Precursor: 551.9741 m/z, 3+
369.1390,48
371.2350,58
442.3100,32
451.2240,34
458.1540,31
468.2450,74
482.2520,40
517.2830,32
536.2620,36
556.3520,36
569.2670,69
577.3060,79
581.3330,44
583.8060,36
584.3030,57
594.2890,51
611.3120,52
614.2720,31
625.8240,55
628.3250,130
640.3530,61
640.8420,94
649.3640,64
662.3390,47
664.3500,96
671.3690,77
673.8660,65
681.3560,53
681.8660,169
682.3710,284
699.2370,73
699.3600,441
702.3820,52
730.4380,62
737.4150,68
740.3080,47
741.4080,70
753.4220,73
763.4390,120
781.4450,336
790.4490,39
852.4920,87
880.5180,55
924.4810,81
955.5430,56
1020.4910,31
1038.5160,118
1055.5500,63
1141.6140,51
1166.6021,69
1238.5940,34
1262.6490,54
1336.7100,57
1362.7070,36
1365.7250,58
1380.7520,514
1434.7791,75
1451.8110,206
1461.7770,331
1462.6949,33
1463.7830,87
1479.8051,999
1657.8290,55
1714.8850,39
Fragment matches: 730.44 y7 | 955.54 y9 | 371.24 b3 | 628.33 b5 | 699.36 b6 | 924.48 b8 | 1038.52 b9 | 1166.60 b10 | 583.81 b10^2+ | 640.35 b11^2+ | 1380.75 b12 | 1479.81 b13 | 482.25 b4-H2O | 611.31 b5-NH3 | 681.36 b6-H2O | 1020.49 b9-H2O | 1262.65 b11-NH3 | 1362.71 b12-H2O | 681.87 b12-H2O^2+ | 682.37 b12-NH3^2+ | 1461.78 b13-H2O | 671.37 a6 | 1451.81 a13 | 581.33 int(PQNKI)
Putative IDs:
* LKEEQAPQNKITVVG - 0.99
Mods: none
Chemical formula: C72H124N20O24
Monoisotopic mass: 1652.9097 Da
Precursor error: -5.6 ppm
Share of listed intensity explained: 61%
Species: Mus musculus
Precursor neutral mass: 1652.900 Da

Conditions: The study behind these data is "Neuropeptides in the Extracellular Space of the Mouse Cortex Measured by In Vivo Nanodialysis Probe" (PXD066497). Source organism: Mus musculus. Neuropeptides in the extracellular space of mouse primary somatosensory cortex were sampled in vivo with a membrane-free silicon nanodialysis probe and analysed by LC-MS (DDA-PASEF discovery, PRM-PASEF targeted). Somatosensory cortex tissue extracts were analysed by DDA to build a spectral library and to compare peptides with local mRNA expression. The analysis was done without digesting the sample with a protease. Instrument for these spectra: timsTOF Pro.